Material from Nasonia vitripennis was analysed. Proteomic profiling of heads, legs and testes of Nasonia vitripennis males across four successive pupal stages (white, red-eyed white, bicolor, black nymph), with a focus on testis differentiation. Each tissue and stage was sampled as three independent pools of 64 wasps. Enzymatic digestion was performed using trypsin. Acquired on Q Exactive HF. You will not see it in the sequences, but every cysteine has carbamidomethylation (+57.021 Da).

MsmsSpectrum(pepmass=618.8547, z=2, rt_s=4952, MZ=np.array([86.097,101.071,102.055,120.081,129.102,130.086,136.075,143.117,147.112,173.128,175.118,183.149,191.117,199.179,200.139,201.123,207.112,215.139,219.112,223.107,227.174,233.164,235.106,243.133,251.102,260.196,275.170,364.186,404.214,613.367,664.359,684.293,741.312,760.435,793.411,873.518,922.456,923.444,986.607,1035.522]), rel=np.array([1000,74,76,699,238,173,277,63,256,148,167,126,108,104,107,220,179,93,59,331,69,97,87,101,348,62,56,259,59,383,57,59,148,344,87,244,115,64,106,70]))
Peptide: SYLLFPVIER, firm, 99%
Modified residues: none | Intensity explained: 63% | Cleavages seen: 5 of 9 | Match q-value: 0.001 | Protein: Lipid droplet-associated hydrolase (100115873, A0A7M7QS80) | Position in protein: 147-156 | Protein's organism: Nasonia vitripennis | Measured neutral mass: 1235.695 Da | Order taken from the database: S1-Y2, P6-E9
Ions assigned: 86.097 L/I immonium, 120.081 F immonium, 613.367 y_5, 251.102 b_2, 760.435 y_6, 223.107 a_2, 136.075 Y immonium, 364.186 b_3, 873.518 y_7, 175.118 y_1, 986.607 y_8, 199.179 internal-LL-28, 243.133 internal-IE, 215.139 internal-IE-28, 102.055 E immonium, 227.174 internal-LL